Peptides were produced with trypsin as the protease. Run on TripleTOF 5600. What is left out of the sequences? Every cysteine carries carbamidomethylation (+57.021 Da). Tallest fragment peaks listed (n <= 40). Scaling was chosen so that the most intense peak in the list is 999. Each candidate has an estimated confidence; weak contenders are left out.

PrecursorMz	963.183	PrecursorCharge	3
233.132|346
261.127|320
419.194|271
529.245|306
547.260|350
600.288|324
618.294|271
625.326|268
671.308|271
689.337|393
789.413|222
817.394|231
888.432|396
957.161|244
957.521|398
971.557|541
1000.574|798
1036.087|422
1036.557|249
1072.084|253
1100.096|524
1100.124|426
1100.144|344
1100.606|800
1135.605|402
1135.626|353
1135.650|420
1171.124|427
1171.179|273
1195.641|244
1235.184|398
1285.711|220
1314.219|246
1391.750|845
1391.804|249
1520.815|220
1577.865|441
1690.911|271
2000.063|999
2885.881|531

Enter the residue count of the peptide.
29 residues in total.

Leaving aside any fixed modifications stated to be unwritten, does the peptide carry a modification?
Yes, record oxidation on M1.

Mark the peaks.
971.557 → y9
1195.641 → y11
1391.750 → y13
1520.815 → y14
1577.865 → y15
789.413 → y15++
1690.911 → y16
1000.574 → y19++
1036.087 → y20++
1100.124 → y22++
1135.626 → y23++
1235.184 → y25++
1285.711 → y26++
1314.219 → y27++
261.127 → b2
419.194 → b4
547.260 → b5
618.294 → b6
689.337 → b7
817.394 → b9
888.432 → b10
529.245 → b5-H2O
600.288 → b6-H2O
671.308 → b7-H2O
233.132 → a2
957.161 → parent-H2O+++
957.521 → parent-NH3+++

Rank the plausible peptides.
M[+15.9949]LGTQAAGAAPLVLGEPVSHPETIATAIR
Probability correct: 99%
Alternative assignments: none close